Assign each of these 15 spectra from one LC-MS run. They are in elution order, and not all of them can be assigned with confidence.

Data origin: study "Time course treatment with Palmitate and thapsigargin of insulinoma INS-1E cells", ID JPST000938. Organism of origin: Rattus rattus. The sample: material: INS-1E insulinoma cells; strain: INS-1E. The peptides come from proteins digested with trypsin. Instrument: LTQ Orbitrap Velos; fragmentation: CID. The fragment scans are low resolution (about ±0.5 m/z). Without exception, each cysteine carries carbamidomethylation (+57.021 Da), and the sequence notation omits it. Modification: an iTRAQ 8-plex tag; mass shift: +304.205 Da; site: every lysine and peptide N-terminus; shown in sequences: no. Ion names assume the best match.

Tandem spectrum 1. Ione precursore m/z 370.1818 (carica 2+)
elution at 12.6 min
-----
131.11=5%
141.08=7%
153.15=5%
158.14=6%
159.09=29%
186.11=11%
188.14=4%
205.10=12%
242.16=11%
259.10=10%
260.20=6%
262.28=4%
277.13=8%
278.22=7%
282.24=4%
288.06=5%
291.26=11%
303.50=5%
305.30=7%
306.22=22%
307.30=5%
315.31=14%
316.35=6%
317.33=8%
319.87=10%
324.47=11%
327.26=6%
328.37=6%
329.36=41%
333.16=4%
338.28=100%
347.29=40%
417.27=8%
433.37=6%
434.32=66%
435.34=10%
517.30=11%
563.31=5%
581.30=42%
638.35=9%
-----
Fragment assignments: no assignments
Leading candidate: unidentified

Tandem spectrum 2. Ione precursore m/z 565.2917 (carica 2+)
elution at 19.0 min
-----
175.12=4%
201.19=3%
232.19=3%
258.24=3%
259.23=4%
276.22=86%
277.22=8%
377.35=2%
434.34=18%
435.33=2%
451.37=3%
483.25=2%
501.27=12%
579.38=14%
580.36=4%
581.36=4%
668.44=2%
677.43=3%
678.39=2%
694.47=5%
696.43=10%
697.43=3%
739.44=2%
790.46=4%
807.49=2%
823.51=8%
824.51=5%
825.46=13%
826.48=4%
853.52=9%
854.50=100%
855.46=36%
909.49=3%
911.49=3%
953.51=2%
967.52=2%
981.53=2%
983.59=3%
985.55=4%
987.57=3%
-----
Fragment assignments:
y_1	175.12
y_2	276.22
y_6	696.43
b_1	434.34
b_2	581.36
b_3	668.44
b_4	739.44
b_5	854.50
y_2-H2O	258.24
y_2-NH3	259.23
b_1 iso1	435.33
y_6 iso1	697.43
b_5 iso1	855.46
Leading candidate: EFSADTR
Confidence in the match: good, 90%
Other contenders: none found
Formula: C41[13C]7H76N13[15N]O17
Error: -2.6 ppm
Backbone bonds with an ion: 6 of 6

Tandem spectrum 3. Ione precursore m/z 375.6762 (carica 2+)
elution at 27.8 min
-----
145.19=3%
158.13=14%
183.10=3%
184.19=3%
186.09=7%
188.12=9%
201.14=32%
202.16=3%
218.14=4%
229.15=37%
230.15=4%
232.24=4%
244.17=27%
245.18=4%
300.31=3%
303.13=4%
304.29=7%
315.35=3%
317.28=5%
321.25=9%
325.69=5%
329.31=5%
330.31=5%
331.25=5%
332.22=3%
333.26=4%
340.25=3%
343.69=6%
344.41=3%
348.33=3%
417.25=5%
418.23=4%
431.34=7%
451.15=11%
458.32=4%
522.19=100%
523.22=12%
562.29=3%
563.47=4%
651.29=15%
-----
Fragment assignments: no assignments
Leading candidate: unassigned

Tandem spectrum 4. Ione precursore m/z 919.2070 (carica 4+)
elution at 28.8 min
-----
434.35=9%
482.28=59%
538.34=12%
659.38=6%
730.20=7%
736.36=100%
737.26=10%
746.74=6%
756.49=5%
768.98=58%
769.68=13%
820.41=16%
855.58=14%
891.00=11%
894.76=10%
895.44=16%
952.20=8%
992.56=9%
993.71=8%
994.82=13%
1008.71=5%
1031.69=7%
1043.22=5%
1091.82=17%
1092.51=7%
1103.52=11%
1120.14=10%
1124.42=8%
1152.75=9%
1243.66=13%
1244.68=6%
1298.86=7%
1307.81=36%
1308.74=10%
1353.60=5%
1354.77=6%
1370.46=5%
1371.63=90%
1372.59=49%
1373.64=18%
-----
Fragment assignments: no assignments
Leading candidate: unidentified

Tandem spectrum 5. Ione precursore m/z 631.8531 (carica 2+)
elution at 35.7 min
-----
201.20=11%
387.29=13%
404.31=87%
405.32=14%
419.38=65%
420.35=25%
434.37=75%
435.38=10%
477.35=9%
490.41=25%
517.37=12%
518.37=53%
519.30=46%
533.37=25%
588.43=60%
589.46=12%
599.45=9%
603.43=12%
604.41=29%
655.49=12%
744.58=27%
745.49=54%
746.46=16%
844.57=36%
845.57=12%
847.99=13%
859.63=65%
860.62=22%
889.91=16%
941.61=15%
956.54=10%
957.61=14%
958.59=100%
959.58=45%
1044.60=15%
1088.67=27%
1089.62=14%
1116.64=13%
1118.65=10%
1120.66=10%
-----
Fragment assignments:
y_3	404.31
y_4	519.30
y_6	745.49
y_7	844.57
b_1	419.38
b_2	518.37
b_4	744.58
b_5	859.63
b_7	1088.67
y_3-NH3	387.29
b_6-NH3	956.54
a_2	490.41
a_3	603.43
y_3 iso1	405.32
b_1 iso1	420.35
y_6 iso1	746.46
y_7 iso1	845.57
b_5 iso1	860.62
b_7 iso1	1089.62
Leading candidate: NVLLDNDR
Confidence in the match: fair, 75%
Other contenders: none found

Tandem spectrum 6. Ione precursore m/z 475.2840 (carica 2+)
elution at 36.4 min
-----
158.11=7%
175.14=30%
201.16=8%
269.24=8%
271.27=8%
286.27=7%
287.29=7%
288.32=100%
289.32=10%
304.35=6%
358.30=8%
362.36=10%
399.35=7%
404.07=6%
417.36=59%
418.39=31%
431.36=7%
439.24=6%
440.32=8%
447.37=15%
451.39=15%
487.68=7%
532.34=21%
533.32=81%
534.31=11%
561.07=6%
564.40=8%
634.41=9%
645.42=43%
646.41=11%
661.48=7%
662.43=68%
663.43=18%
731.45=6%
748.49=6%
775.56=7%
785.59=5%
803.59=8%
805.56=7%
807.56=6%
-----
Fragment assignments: no assignments
Leading candidate: no peptide assigned

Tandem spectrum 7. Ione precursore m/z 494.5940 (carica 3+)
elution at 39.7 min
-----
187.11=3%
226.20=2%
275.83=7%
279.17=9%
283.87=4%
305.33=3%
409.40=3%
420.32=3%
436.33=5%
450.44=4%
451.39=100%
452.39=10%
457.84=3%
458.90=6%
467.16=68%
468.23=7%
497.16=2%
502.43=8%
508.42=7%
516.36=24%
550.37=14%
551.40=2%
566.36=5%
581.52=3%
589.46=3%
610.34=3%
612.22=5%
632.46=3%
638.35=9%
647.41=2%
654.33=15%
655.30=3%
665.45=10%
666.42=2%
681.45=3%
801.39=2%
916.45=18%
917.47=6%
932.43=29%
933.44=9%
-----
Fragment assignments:
y_1	451.39
y_1++	226.20
y_2	566.36
y_2++	283.87
y_3	681.45
b_3	654.33
b_4	801.39
b_5	916.45
b_5++	458.90
b_6++	516.36
y_1 iso1	452.39
b_3 iso1	655.30
b_5 iso1	917.47
Leading candidate: YEGFDDK
Confidence in the match: fair, 80%
Other contenders: none found

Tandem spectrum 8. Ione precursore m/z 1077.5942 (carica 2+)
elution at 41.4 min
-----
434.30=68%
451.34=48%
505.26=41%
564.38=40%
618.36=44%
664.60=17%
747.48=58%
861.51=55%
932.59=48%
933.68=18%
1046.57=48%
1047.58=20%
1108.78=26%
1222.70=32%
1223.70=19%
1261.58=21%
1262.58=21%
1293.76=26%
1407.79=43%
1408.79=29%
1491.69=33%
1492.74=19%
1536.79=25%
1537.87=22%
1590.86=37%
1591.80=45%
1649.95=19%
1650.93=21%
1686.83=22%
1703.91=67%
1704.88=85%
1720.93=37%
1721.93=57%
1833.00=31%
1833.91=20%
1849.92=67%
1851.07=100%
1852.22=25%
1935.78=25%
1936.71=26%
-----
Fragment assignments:
y_1	451.34
y_2	564.38
y_7	1108.78
y_8	1222.70
y_9	1293.76
y_10	1407.79
y_11	1536.79
y_12	1649.95
y_13	1720.93
b_1	434.30
b_2	505.26
b_3	618.36
b_4	747.48
b_5	861.51
b_6	932.59
b_7	1046.57
b_9	1261.58
b_11	1491.69
b_12	1590.86
b_13	1703.91
b_13-NH3	1686.83
b_6 iso1	933.68
b_7 iso1	1047.58
y_8 iso1	1223.70
b_9 iso1	1262.58
y_10 iso1	1408.79
b_11 iso1	1492.74
y_11 iso1	1537.87
b_12 iso1	1591.80
y_12 iso1	1650.93
b_13 iso1	1704.88
Leading candidate: EALENANTNTEVLK
Confidence in the match: firm, 99%
Other contenders: none found
Formula: C78[13C]14H156N24[15N]2O32
Error: -2.4 ppm
Backbone bonds with an ion: 11 of 13

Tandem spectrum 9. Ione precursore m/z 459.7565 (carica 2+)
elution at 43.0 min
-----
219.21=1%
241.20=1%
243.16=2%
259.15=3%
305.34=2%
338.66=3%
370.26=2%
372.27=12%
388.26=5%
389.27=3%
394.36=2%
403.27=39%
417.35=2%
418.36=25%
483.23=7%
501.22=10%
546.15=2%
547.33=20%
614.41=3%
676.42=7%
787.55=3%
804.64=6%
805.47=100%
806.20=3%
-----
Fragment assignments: no assignments
Leading candidate: unassigned

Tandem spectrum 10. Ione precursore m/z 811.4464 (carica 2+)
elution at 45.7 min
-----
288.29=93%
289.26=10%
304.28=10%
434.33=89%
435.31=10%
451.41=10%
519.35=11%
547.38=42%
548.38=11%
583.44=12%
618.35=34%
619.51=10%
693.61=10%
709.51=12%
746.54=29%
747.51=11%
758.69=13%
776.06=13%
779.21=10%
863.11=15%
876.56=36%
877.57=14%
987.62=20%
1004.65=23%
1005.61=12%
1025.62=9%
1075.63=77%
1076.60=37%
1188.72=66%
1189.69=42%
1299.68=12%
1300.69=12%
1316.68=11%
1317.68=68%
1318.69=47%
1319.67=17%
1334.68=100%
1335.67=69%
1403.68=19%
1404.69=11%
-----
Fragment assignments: no assignments
Leading candidate: no confident match

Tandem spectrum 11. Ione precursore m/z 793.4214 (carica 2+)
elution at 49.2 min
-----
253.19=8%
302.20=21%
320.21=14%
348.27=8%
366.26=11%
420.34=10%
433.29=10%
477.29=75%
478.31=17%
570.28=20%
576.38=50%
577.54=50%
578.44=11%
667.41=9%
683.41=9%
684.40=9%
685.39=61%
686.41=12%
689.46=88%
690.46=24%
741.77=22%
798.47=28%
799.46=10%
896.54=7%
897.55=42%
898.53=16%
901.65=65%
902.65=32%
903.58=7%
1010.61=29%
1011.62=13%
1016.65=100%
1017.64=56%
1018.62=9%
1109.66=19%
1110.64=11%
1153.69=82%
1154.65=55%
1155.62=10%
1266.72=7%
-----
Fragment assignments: no assignments
Leading candidate: unknown

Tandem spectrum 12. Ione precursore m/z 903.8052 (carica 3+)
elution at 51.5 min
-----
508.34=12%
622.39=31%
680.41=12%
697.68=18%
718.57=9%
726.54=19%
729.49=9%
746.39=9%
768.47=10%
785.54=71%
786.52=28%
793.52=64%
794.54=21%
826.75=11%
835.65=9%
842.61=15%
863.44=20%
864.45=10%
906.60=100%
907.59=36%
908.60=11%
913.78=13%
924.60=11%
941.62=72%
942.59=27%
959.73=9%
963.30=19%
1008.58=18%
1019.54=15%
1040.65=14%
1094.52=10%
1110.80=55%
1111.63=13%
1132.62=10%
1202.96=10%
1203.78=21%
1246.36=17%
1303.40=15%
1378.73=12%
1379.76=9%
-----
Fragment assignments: no assignments
Leading candidate: none found

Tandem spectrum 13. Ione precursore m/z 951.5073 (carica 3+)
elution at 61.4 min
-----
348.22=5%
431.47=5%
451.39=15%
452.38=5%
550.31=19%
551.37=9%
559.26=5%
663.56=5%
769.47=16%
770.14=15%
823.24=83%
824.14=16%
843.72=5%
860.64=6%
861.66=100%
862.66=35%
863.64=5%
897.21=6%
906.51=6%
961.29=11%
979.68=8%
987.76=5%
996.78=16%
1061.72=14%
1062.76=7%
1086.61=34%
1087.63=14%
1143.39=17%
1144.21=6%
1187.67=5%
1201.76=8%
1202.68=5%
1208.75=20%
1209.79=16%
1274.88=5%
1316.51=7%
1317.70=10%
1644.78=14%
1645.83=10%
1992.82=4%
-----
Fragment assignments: no assignments
Leading candidate: not identified

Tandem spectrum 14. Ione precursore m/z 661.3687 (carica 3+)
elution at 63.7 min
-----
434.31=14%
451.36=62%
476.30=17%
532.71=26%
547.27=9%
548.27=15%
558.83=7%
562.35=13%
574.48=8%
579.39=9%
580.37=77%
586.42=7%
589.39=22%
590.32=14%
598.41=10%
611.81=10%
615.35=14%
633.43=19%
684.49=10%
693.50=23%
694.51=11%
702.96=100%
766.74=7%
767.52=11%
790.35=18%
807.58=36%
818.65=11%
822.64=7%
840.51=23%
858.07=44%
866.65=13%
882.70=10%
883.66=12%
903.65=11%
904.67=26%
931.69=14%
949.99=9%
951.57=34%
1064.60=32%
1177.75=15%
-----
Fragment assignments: no assignments
Leading candidate: unidentified

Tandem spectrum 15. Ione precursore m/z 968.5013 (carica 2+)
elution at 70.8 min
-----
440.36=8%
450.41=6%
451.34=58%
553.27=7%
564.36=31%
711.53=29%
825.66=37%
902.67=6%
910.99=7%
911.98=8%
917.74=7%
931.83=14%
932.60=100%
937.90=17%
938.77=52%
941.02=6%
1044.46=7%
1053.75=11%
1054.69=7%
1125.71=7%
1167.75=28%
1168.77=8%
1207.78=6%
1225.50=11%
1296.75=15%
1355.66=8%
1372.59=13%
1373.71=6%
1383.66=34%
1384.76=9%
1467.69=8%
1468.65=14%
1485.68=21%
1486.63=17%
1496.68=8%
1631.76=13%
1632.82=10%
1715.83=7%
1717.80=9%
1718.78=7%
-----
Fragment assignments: no assignments
Leading candidate: no peptide assigned